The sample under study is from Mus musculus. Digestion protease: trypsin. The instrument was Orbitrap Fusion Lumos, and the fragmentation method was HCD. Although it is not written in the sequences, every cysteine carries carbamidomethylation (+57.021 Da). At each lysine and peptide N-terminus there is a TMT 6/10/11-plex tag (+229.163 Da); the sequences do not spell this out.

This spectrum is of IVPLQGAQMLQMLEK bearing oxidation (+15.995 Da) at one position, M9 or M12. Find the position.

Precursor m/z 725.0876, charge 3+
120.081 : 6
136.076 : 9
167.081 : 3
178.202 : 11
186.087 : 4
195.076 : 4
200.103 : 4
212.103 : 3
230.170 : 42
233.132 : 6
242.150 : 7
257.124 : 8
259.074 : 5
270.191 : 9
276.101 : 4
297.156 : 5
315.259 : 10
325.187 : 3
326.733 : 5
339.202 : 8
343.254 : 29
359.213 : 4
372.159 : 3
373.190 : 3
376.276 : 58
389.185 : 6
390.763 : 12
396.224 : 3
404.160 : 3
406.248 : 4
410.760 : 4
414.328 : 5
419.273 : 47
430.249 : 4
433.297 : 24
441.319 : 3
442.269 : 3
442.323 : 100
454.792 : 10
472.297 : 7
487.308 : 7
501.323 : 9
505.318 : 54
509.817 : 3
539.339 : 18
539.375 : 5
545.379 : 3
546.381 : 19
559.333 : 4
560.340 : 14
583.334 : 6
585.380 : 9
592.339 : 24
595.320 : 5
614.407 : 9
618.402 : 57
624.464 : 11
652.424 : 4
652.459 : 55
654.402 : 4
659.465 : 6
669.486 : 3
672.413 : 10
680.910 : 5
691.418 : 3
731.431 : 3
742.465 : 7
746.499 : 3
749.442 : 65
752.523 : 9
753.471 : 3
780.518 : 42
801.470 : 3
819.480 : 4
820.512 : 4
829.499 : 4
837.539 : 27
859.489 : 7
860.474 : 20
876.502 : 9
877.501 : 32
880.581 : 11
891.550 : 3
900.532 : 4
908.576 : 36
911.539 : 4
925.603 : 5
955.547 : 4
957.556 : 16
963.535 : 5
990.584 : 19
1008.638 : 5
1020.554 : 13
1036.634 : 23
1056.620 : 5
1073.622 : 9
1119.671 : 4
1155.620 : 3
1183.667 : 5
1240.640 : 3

M9 accounts for y(4) at 749.442, y(5) at 877.501 and y(6) at 990.584, which M12 cannot do. The position is M9, as in IVPLQGAQM(ox)LQMLEK.

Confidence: 99%
Annotation: 376.28: y(1), 505.32: y(2), 618.40: y(3), 749.44: y(4), 877.50: y(5), 990.58: y(6), 343.25: b(1), 442.32: b(2), 539.38: b(3), 652.46: b(4), 780.52: b(5), 837.54: b(6), 908.58: b(7), 1036.63: b(8), 1183.67: b(9), 487.31: y(2)-H2O, 731.43: y(4)-H2O, 859.49: y(5)-H2O, 860.47: y(5)-NH3, 430.25: y(5)-H2O++, 1073.62: y(7)-CH4SO, 820.51: b(6)-NH3, 891.55: b(7)-NH3, 1119.67: b(9)-CH4SO, 315.26: a(1), 414.33: a(2), 624.46: a(4), 752.52: a(5), 880.58: a(7), 1008.64: a(8), 186.09: int(QG), 200.10: int(AQ), 242.15: int(LQ), 257.12: int(QGA), 276.10: int(QM(ox)), 339.20: int(PLQ), 373.19: int(LQM), 389.19: int(QM(ox)L), 396.22: int(PLQG), 404.16: int(GAQM(ox)), 595.32: int(PLQGAQ), 230.17: tag ion